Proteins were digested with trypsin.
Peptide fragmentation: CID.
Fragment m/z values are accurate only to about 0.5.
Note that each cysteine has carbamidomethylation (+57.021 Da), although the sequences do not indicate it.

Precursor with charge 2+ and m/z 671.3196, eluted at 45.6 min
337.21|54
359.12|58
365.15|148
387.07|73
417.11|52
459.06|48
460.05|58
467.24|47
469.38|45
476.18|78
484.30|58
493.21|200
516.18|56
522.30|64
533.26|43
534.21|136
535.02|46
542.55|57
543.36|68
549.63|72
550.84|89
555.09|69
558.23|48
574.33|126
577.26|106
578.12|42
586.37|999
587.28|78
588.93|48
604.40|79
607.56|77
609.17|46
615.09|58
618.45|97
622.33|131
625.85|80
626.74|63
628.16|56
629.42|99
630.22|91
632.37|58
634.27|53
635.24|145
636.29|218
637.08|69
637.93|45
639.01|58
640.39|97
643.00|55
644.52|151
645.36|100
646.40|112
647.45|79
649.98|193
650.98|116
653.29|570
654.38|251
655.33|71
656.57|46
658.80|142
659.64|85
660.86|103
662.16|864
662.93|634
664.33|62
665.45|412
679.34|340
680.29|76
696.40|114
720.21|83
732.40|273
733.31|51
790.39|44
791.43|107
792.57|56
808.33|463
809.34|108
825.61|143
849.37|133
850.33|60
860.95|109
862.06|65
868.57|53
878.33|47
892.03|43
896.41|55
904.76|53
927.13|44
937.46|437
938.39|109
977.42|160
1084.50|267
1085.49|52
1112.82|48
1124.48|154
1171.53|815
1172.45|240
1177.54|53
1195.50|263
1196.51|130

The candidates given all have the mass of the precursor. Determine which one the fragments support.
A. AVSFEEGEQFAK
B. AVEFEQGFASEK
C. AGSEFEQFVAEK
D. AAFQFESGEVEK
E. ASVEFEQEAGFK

Choose A, AVSFEEGEQFAK. b and y ion matches: 19 for A, 5 for B, 5 for C, 2 for D and 11 for E.

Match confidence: confident
Annotation: 365.15 -> y3+, 476.18 -> y4-NH3+, 493.21 -> y4+, 516.18 -> b5-H2O+, 534.21 -> b5+, 535.02 -> b5+ isotope, 586.37 -> y10++, 622.33 -> y5+, 662.16 -> parent-H2O++, 679.34 -> y6+, 680.29 -> y6+ isotope, 720.21 -> b7+, 790.39 -> y7-H2O+, 808.33 -> y7+, 809.34 -> y7+ isotope, 849.37 -> b8+, 850.33 -> b8+ isotope, 937.46 -> y8+, 938.39 -> y8+ isotope, 977.42 -> b9+, 1084.50 -> y9+, 1085.49 -> y9+ isotope, 1124.48 -> b10+, 1171.53 -> y10+, 1172.45 -> y10+ isotope, 1177.54 -> b11-H2O+, 1195.50 -> b11+, 1196.51 -> b11+ isotope